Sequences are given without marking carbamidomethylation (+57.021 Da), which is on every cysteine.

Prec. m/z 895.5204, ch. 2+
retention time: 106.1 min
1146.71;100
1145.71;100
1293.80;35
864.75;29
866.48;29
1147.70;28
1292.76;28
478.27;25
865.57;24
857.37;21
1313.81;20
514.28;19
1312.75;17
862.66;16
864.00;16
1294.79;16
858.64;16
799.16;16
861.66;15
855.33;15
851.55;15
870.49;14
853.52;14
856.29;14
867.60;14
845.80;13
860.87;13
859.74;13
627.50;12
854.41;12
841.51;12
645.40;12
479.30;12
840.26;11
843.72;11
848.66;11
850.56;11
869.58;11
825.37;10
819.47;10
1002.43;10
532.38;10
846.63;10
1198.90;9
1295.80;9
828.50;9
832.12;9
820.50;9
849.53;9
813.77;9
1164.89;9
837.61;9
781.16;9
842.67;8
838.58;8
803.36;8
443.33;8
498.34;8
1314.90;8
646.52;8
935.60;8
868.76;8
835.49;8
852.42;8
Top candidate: IALSLFPIASWLPAYK
Estimated probability: 90%
PTMs: none | Elemental formula: C90H136N18O20 | Calculated monoisotopic mass: 1789.0178 Da | Precursor error: +4.7 ppm | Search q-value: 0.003
Fragment ions:
1146.71;100 ?
1145.71;100 y_10
1293.80;35 ?
864.75;29 ?
866.48;29 ?
1147.70;28 ?
1292.76;28 y_11
478.27;25 y_4
865.57;24 ?
857.37;21 ?
1313.81;20 ?
514.28;19 ?
1312.75;17 b_12
862.66;16 ?
864.00;16 ?
1294.79;16 ?
858.64;16 ?
799.16;16 ?
861.66;15 ?
855.33;15 ?
851.55;15 ?
870.49;14 ?
853.52;14 ?
856.29;14 ?
867.60;14 ?
845.80;13 ?
860.87;13 ?
859.74;13 ?
627.50;12 b_6-H2O
854.41;12 ?
841.51;12 ?
645.40;12 b_6
479.30;12 ?
840.26;11 ?
843.72;11 ?
848.66;11 ?
850.56;11 ?
869.58;11 ?
825.37;10 ?
819.47;10 ?
1002.43;10 ?
532.38;10 ?
846.63;10 ?
1198.90;9 ?
1295.80;9 ?
828.50;9 ?
832.12;9 ?
820.50;9 ?
849.53;9 ?
813.77;9 ?
1164.89;9 ?
837.61;9 b_8-H2O
781.16;9 ?
842.67;8 ?
838.58;8 ?
803.36;8 ?
443.33;8 ?
498.34;8 b_5
1314.90;8 ?
646.52;8 ?
935.60;8 y_8
868.76;8 ?
835.49;8 ?
852.42;8 ?

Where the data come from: Sample conditions: organism: Mus musculus gut microbiota; material: stool; treatment: 15N-labelled diet; mixture: labelled sample plus unlabelled day 0 reference. Digest: trypsin. The fragmentation method was CID, and the measurements were made on LTQ Orbitrap Elite. Fragment tolerance: 0.5 m/z.